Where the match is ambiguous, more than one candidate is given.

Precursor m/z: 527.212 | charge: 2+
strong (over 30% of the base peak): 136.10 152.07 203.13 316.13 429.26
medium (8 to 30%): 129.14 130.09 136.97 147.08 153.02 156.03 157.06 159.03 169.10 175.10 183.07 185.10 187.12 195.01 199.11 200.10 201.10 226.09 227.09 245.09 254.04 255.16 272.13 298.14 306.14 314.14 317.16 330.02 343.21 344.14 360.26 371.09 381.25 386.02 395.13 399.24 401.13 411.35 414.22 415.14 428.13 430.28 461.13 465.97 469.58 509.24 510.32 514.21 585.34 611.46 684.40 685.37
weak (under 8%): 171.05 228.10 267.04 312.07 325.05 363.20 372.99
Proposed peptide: no reliable match
Precursor neutral mass: 1052.409 Da

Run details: The sample analysed here came from Mus musculus. For these measurements the instrument was Orbitrap Fusion Lumos. Fragment masses are of low resolution, good to about 0.5 m/z.